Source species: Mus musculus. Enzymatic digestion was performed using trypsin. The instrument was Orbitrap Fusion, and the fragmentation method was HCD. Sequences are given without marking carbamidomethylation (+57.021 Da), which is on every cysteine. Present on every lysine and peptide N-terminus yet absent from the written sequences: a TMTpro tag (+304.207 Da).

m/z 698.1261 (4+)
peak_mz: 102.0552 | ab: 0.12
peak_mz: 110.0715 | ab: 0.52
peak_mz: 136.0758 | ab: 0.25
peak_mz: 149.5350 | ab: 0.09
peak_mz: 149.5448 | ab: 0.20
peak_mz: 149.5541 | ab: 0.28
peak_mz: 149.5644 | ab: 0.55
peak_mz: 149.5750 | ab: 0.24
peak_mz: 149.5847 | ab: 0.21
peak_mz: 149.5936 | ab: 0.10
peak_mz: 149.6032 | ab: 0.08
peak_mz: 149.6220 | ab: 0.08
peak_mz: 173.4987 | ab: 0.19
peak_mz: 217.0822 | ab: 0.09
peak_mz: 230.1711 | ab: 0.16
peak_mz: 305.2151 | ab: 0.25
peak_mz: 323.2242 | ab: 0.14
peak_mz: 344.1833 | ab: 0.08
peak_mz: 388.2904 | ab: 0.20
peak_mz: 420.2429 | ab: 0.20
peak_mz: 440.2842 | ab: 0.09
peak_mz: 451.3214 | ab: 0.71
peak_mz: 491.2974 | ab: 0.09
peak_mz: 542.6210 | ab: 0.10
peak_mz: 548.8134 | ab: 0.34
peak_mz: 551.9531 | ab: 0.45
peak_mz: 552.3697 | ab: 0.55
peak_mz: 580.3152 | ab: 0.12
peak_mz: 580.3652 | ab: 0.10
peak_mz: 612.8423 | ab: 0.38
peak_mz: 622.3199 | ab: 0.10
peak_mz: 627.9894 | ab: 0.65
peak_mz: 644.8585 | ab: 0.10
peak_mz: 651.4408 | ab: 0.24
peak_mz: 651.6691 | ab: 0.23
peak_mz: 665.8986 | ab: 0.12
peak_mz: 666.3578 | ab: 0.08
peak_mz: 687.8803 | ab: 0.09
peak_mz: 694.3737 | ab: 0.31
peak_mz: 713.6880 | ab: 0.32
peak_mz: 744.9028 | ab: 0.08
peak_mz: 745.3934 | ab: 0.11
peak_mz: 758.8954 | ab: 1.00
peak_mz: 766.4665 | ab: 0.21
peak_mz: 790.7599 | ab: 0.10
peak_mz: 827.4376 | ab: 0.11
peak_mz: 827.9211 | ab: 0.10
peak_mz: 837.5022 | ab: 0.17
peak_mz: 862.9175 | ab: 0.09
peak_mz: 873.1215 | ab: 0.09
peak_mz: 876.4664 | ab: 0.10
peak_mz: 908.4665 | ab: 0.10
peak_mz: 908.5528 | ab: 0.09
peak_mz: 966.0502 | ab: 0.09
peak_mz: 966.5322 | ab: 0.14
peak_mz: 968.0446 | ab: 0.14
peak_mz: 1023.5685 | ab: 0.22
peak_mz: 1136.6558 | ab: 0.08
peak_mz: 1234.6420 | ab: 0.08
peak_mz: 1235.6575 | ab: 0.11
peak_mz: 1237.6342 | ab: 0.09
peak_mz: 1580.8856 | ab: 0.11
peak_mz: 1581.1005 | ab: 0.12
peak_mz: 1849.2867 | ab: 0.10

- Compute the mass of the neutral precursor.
  It is 2788.475 Da, since (m/z − 1.00728) × 4 gives that value.

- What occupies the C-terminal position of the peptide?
  K, that is, lysine.

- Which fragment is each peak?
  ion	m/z
b7^2	758.8954
y1	451.3214
b10^3	627.9894
y2	552.3697
H immonium	110.0715
b8^3	551.9531
b5^2	612.8423
b4^2	548.8134
b13^3	713.6880
b6^2	694.3737
Y immonium	136.0758
tag ion	305.2151
y3	651.4408
b11^3	651.6691
y7	1023.5685
y4	766.4665
b1	420.2429
y5	837.5022
E immonium	102.0552
y15^3	790.7599
b3^2	491.2974
y8	1136.6558

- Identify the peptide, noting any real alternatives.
  N(+0.98)KEDQYEHLDAADVTK
How sure: secure, 99%

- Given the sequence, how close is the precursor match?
  theoretical_mz=698.1248; error=+1.9 ppm.

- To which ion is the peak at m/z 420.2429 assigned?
  The ion at m/z 420.2429 is b1, corresponding to the first residue (N), charge 1+.